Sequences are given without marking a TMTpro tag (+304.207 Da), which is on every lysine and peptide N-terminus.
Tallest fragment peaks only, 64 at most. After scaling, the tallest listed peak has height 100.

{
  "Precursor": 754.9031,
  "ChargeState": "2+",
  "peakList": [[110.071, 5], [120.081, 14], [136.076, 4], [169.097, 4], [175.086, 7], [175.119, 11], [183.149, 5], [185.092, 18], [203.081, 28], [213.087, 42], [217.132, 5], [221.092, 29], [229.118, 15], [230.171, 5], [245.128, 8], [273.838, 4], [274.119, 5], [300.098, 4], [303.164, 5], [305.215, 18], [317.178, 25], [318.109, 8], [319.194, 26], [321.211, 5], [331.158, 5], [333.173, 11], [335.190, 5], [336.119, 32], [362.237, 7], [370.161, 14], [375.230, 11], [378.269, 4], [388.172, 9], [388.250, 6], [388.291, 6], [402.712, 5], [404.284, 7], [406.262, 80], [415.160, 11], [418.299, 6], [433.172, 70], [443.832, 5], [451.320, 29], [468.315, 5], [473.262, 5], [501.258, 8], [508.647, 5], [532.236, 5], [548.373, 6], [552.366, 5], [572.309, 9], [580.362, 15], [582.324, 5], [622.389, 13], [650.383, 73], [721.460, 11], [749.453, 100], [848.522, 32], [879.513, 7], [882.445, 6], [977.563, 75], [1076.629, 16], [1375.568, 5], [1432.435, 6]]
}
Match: TPFVVEVPDW[Oxidation]
How sure: high, 90%
Precursor mass error: +2.2 ppm; Bonds covered: 8 of 9; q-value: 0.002; Measured neutral mass: 1507.792 Da
Identified fragments: 120.08 immonium F, 185.09 int(PD-CO), 203.08 y(1)-H2O, 213.09 int(PD), 217.13 int(PF-CO), 221.09 y(1), 229.12 int(VE), 245.13 int(PF), 305.22 cleaved tag, 318.11 y(2)-H2O, 336.12 y(2), 378.27 a(1), 406.26 b(1), 415.16 y(3)-H2O, 433.17 y(3), 532.24 y(4), 572.31 int(PFVVE), 622.39 a(3), 650.38 b(3), 721.46 a(4), 749.45 b(4), 848.52 b(5), 977.56 b(6), 1076.63 b(7)

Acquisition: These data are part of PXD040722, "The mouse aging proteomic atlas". Taxonomy: Mus musculus. The protein sample was treated with trypsin for digestion. Acquisition was done on Orbitrap Fusion Lumos.